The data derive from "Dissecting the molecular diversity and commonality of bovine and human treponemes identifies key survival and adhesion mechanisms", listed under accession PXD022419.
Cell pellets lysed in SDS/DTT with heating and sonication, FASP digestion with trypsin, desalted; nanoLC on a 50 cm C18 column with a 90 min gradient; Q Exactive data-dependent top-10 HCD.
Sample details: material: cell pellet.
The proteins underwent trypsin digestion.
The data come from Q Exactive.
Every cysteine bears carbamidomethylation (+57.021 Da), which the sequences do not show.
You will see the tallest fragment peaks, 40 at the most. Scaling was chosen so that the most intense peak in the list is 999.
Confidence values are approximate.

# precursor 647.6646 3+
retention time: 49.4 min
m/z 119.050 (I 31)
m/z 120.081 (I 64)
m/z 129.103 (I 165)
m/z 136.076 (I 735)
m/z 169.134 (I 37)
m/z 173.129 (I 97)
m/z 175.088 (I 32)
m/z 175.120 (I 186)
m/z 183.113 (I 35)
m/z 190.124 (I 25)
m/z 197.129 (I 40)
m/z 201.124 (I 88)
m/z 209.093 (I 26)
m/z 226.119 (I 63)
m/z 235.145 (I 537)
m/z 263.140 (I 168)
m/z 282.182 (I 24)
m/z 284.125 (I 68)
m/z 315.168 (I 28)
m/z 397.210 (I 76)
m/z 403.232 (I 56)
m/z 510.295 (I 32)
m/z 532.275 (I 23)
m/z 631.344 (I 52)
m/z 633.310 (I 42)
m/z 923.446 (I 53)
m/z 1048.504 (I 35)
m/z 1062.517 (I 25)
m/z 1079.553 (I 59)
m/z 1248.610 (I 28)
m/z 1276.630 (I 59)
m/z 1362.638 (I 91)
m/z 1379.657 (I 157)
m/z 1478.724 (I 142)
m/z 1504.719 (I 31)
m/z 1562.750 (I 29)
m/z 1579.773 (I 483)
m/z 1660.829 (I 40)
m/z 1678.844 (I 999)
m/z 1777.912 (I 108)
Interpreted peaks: imm. Y = 136.076, internal VT-CO = 173.129, y1 = 175.120, internal VT-H2O = 183.113, internal VT = 201.124, a2 = 235.145, b2 = 263.140, internal TVN = 315.168, y3 = 403.232, y4 = 532.275, y5 = 631.344, y10++ = 633.310, y7 = 923.446, y8-NH3 = 1062.517, y8 = 1079.553, y11-NH3 = 1362.638, y11 = 1379.657, y12 = 1478.724, y13-NH3 = 1562.750, y13 = 1579.773, y14-H2O = 1660.829, y14 = 1678.844, y15 = 1777.912
Peptide matches:
- YVVTVNGERYEVEVER, probability 99%
Elemental formula: C85H133N23O29
Intensity explained: 83%
Bond coverage: 12 of 15
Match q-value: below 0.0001